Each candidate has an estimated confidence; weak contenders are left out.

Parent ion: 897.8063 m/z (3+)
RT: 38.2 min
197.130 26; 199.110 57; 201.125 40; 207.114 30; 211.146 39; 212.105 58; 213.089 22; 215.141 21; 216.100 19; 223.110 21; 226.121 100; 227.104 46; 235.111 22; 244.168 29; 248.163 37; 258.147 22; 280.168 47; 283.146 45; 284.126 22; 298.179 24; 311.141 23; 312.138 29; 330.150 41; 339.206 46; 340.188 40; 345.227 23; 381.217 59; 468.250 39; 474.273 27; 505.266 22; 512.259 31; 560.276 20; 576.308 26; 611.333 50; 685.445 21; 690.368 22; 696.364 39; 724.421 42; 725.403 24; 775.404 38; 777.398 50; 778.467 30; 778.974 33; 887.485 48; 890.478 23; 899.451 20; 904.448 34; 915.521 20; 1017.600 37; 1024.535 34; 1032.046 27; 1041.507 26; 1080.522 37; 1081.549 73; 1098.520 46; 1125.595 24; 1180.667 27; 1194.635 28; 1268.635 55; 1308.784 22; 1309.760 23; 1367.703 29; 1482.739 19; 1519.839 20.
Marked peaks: y5 505.266, y6 576.308, y8 775.404, y9 904.448, y10 1041.507, y11 1098.520, y13 1268.635, y14 1367.703, y15 1482.739, y20 2+ 1032.046, y21 2+ 1081.549, b3 330.150, y2-NH3 201.125, y11-H2O 1080.522, b3-H2O 312.138, b5-H2O 512.259, b6-H2O 611.333, internal PTV-H2O 280.168, internal PTV 298.179, internal PQL 339.206, internal PQLE 468.250, internal PQLELD 696.364
Candidate peptides:
  MPTVTVPQLELDVGLGHEAQAGETAK [probable]
Mods: none; Bonds covered: 12 of 25; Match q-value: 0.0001; Source protein: Periaxin (Prx, Q63425); Measured neutral mass: 2690.397 Da

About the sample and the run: Species listed for the study: Rattus norvegicus and Cavia porcellus. The protease here was trypsin. Note that the data were acquired on Q Exactive with HCD fragmentation.